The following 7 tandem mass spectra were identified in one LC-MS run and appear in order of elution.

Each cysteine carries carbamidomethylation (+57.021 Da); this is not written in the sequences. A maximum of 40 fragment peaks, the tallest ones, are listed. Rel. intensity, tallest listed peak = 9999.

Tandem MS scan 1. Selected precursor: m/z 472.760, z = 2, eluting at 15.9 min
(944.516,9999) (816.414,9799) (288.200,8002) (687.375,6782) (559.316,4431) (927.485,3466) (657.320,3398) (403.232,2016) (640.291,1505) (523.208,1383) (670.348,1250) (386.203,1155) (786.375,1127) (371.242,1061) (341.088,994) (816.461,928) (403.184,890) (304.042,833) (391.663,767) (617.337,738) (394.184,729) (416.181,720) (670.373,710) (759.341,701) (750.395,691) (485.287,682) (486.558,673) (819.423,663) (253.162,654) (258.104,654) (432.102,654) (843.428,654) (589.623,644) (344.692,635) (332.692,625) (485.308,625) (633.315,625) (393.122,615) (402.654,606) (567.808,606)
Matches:
  KEQGVDLR, high, 98%
Peak annotations:
- y2, 288.20
- y3, 403.23
- y5, 559.32
- y6, 687.38
- y7, 816.41
- b3, 386.20
- b6, 657.32
- y6-NH3, 670.35
- b6-NH3, 640.29
- prec, 944.52

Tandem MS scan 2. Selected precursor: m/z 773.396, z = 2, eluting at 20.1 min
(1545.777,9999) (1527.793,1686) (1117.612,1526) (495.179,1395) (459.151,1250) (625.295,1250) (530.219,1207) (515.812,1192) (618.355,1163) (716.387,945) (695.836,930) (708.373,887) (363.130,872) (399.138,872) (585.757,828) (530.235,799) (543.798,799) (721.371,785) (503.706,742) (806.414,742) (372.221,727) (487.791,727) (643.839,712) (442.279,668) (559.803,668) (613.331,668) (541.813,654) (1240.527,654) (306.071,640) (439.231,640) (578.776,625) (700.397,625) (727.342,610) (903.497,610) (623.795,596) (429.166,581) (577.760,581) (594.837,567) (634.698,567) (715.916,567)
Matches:
  NQDATIDAVASANKK, fairly high, 90%
Peak annotations:
- y6, 618.36
- y9, 903.50
- y11, 1117.61
- y12 2+, 594.84
- y14 2+, 716.39
- b4, 429.17
- b5, 530.22
- y3-NH3, 372.22
- y4-H2O, 442.28
- y7-NH3, 700.40
- y13-NH3 2+, 643.84
- b6-H2O, 625.30
- prec, 1545.78

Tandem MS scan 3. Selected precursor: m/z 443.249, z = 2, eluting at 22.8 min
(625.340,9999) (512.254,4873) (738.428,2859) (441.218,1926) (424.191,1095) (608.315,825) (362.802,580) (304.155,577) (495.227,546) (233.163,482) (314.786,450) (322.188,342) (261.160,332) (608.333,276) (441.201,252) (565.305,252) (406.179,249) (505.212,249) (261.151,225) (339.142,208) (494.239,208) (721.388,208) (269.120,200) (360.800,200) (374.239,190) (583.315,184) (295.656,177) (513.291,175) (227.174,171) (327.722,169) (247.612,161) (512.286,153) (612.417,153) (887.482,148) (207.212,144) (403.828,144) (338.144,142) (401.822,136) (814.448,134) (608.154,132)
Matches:
  FLLAHER, high, 98%
Peak annotations:
- y3, 441.22
- y4, 512.25
- y5, 625.34
- y6, 738.43
- b2, 261.16
- b3, 374.24
- y3-NH3, 424.19
- y4-H2O, 494.24
- y4-NH3, 495.23
- y5-NH3, 608.32
- y6-NH3, 721.39
- a2, 233.16
- internal LL, 227.17
- internal LAH, 322.19
- internal AHE, 338.14

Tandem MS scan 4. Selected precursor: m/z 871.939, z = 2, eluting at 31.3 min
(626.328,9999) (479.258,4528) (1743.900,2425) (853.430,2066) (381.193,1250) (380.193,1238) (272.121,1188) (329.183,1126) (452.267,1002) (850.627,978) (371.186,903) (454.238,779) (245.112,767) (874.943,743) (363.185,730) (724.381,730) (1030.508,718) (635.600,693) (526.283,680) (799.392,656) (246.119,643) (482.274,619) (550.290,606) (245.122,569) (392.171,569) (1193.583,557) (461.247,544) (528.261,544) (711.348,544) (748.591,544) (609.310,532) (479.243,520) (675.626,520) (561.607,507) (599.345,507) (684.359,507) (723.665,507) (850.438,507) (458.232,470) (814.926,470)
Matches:
  DGVVTQLHVEDAGQFK, fairly high, 90%
Peak annotations:
- y4, 479.26
- y5, 550.29
- y9, 1030.51
- b3, 272.12
- b4, 371.19
- b8, 850.44
- b11, 1193.58
- y4-H2O, 461.25
- b5-H2O, 454.24

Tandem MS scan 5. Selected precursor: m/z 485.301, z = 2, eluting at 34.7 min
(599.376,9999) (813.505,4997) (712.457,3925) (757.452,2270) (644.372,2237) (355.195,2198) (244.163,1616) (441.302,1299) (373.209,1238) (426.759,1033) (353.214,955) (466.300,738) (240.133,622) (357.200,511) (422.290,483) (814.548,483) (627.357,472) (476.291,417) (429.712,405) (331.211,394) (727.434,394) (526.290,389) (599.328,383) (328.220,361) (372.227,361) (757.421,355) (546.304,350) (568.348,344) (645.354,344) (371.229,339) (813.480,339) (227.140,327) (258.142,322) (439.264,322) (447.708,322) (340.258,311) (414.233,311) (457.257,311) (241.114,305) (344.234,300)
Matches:
  GVTILIEPK, high, 99%
Peak annotations:
- y2, 244.16
- y3, 373.21
- y5, 599.38
- y6, 712.46
- y7, 813.51
- b3, 258.14
- b4, 371.23
- y2-NH3, 227.14
- y3-H2O, 355.20
- b3-H2O, 240.13
- b4-H2O, 353.21
- b5-H2O, 466.30
- prec-H2O 2+, 476.29
- internal TIL, 328.22
- internal ILI, 340.26
- internal TILI, 441.30

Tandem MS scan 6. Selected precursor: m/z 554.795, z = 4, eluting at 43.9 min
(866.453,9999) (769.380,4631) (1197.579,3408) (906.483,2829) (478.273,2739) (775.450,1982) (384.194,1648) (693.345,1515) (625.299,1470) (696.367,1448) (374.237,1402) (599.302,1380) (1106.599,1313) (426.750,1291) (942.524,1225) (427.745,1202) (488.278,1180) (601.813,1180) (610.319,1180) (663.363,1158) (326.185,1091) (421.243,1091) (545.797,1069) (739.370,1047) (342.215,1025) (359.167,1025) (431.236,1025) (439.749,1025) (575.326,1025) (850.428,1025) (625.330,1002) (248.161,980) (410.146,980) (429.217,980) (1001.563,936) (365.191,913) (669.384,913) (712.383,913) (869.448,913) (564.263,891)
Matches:
  MLNIHPSLLPAYPGLDTHAR, fairly high, 90%
Peak annotations:
- y6, 712.38
- y7, 769.38
- y8, 866.45
- y11, 1197.58
- y11 2+, 599.30
- b8, 906.48
- b9-H2O, 1001.56
- internal NIH, 365.19
- internal LNIH, 478.27

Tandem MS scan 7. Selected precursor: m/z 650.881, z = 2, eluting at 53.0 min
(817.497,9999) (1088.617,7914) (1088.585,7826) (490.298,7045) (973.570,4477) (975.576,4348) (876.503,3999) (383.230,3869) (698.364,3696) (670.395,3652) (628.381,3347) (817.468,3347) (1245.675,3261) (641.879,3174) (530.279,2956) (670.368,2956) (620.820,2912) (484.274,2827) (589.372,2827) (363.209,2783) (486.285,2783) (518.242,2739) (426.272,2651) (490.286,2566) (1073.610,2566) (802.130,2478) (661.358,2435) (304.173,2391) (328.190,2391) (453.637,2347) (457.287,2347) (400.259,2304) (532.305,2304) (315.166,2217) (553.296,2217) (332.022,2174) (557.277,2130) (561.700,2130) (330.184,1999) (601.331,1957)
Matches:
  VLDGVDLVPFVK, fairly high, 90%
Peak annotations:
- y4, 490.30
- y5, 589.37
- y7, 817.47
- y9, 973.57
- y10, 1088.59
- y11 2+, 601.33
- b3, 328.19
- b5, 484.27
- prec-H2O 2+, 641.88

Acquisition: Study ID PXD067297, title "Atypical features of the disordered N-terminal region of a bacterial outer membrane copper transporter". Taxonomy: Caulobacter vibrioides NA1000. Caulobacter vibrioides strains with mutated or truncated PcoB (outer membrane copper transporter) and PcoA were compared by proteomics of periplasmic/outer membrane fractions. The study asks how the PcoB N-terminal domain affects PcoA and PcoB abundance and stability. Digestion protease: trypsin. Acquisition instrument: timsTOF Pro.